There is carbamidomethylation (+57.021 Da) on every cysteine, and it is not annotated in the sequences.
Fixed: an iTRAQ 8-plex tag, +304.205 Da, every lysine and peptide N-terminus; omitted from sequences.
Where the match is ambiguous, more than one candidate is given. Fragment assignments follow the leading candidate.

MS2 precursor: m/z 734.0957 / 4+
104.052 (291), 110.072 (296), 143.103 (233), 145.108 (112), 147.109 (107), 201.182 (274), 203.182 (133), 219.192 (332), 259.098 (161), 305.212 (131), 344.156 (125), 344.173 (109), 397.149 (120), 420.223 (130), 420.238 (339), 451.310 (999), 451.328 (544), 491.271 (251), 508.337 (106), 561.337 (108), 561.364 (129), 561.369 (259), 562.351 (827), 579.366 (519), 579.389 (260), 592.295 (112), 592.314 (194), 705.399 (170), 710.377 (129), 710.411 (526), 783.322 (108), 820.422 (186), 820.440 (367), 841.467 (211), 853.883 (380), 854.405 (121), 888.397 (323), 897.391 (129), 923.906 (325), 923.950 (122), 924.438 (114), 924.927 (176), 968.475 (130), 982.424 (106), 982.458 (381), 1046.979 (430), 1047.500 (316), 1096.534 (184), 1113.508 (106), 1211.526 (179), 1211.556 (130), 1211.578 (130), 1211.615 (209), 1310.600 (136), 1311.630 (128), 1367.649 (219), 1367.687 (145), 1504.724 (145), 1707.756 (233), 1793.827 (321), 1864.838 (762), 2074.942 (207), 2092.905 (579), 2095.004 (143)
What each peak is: {"y1": 451.310, "y2": 579.366, "y3": 710.411, "y4": 841.467, "b1": 420.238, "b2": 491.271, "b3": 592.314, "b4": 705.399, "b5": 820.440, "b7": 1096.534, "b8": 1211.578, "b10": 1367.649, "b11": 1504.724, "b13++": 853.883, "b14": 1793.827, "b14++": 897.391, "b15": 1864.838, "b16++": 982.458, "b17": 2092.905, "b17++": 1046.979, "y2-H2O": 561.364, "y2-NH3": 562.351, "b14-H2O++": 888.397, "b15-H2O++": 923.906, "b17-H2O": 2074.942, "immonium M": 104.052, "immonium H": 110.072, "cleaved tag": 305.212}
Putative peptide: DATIDFEDVGHSDSAVEMMQK (99%)
PTMs: only the fixed ones | Molecular formula: C110[13C]14H197N31[15N]2O44S2 | Error: -17.3 ppm | Matched intensity: 61% | Bonds covered: 17 of 20 | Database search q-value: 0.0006 | Order not shown by the fragments: F6-E7, V9-G10, S12-D13

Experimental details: The sample analysed here came from Arachis hypogaea. Protein cleavage by trypsin. Instrument: TripleTOF 5600.